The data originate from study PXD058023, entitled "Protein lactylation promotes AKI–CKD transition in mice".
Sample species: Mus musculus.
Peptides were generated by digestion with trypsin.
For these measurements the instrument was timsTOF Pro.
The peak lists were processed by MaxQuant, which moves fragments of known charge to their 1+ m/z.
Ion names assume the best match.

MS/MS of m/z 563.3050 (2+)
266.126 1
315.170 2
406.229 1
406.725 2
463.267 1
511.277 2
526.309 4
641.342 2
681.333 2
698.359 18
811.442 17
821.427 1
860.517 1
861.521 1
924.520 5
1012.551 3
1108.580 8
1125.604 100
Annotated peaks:
m/z 526.309: y3 +HK[hydroxyisobutyryl]R
m/z 641.342: y4 +D
m/z 698.359: y5 +G
m/z 811.442: y6 +I
m/z 406.229: y6^2
m/z 924.520: y7 +I
m/z 315.170: b3 +NSI
m/z 681.333: y5-NH3
m/z 1125.604: p
Possible identities:
1. NSIIGDHK[hydroxyisobutyryl]R (prob. 85%)
2. none of these (prob. 15%)
Elemental formula: C47H80N16O16; Error: +1.4 ppm; Intensity explained: 88%; Bonds covered: 5 of 8; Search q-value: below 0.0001; From protein: Meprin A subunit beta (Mep1b, Q61847); Residues the ladder does not order: N1-S2, H7-R9